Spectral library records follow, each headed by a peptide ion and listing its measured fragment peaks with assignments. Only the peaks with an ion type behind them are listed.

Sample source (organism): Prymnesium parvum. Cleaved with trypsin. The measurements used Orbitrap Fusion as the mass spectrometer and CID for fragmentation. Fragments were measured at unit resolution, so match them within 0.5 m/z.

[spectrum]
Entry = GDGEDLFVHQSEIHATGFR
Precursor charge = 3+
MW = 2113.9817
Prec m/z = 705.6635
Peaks
[341.1, 8] b4-H2O|[344.7, 11] y6 2+|[359.0, 4] b4|[379.3, 6] y3|[401.2, 14] y7 2+
[456.1, 9] b5-H2O|[474.2, 9] b5|[480.3, 32] y4|[509.2, 7] y9 2+|[548.1, 8] y14 3+
[551.3, 53] y5|[552.2, 8] y5 13C|[573.2, 9] y10 2+|[586.4, 8] y15 3+|[587.2, 15] b6
[641.8, 54] y11 2+|[648.5, 81] y17 3+|[688.3, 34] y6|[689.3, 11] y6 13C|[691.3, 63] y12 2+
[699.8, 21] parent-H2O 3+|[734.4, 9] b7|[765.0, 100] y13 2+|[782.9, 13] b14 2+|[801.5, 12] y7
[815.4, 7] b8-H2O|[818.4, 16] b15 2+|[821.4, 49] y14 2+|[833.4, 8] b8|[868.9, 5] b16 2+
[878.9, 45] y15 2+|[943.4, 6] y16 2+|[970.4, 12] b9|[972.1, 12] y17 2+|[1017.5, 10] y9
[1098.6, 5] b10|[1314.5, 13] b12|[1427.8, 6] b13
Probability correct: 99%

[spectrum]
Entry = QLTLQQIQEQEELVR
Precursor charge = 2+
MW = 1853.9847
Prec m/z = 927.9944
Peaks
[343.2, 18] b3|[387.4, 12] y3|[439.3, 12] b4-NH3|[456.3, 9] b4|[516.3, 17] y4
[567.4, 19] b5-NH3|[584.3, 17] b5|[645.4, 26] y5|[695.3, 20] b6-NH3|[773.4, 21] y6
[774.4, 13] y6 13C|[807.5, 11] b7-H2O or y13 2+|[808.5, 38] b7-NH3|[825.4, 14] b7|[902.4, 53] y7
[903.5, 19] y7 13C|[919.5, 100] parent-H2O 2+|[1030.6, 80] y8|[1031.5, 26] y8 13C|[1143.6, 42] y9
[1144.8, 11] y9 13C|[1193.6, 16] b10-NH3|[1271.8, 47] y10|[1272.7, 18] y10 13C|[1399.8, 27] y11
[1512.8, 15] y12
Probability correct: 99%

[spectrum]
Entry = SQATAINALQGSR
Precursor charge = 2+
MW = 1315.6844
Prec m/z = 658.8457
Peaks
[216.1, 21] b2|[287.2, 20] b3|[319.2, 69] y3|[388.2, 16] b4|[441.2, 34] b5-H2O
[447.2, 48] y4|[459.2, 21] b5|[544.3, 14] a6|[554.3, 23] b6-H2O|[560.3, 20] y5
[572.3, 46] b6|[573.3, 22] b6 13C|[615.4, 22] y12 2+|[631.5, 40] y6|[632.5, 14] y6 13C
[649.9, 100] parent-H2O 2+|[745.4, 92] y7|[746.4, 40] y7 13C|[757.4, 14] b8|[858.5, 68] y8
[859.6, 26] y8 13C|[870.4, 28] b9|[929.6, 35] y9|[998.4, 24] b10|[1030.6, 33] y10
[1031.6, 26] y10 13C|[1101.6, 38] y11|[1102.6, 23] y11 13C|[1142.7, 29] b12
Probability correct: 99%

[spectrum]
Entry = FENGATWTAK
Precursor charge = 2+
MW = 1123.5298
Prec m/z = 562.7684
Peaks
[218.2, 2] y2|[249.1, 27] a2|[277.1, 40] b2|[319.2, 6] y3|[391.1, 8] b3
[424.8, 3] y8 2+|[448.2, 4] b4|[502.2, 3] b5-NH3|[505.2, 6] y4|[519.2, 3] b5
[553.7, 25] parent-H2O 2+|[606.4, 14] y5|[677.4, 7] y6|[734.4, 19] y7|[830.5, 2] y8-H2O
[831.3, 4] y8-NH3|[848.5, 100] y8|[977.5, 4] y9
Probability correct: 99%

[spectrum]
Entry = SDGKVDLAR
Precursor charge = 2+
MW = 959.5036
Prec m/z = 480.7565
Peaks
[157.1, 3] y1-H2O|[175.2, 12] y1|[203.1, 4] b2|[246.1, 4] y2|[359.3, 30] y3
[360.3, 5] y3 13C|[370.2, 12] b4-H2O|[379.7, 100] y7 2+|[388.2, 7] b4|[469.3, 5] b5-H2O
[471.8, 39] parent-H2O 2+|[474.3, 37] y4|[475.3, 9] y4 13C|[487.3, 8] b5|[488.2, 2] b5 13C
[573.4, 58] y5|[574.4, 20] y5 13C|[584.3, 2] b6-H2O|[602.3, 17] b6|[603.2, 6] b6 13C
[701.5, 2] y6
Probability correct: 99%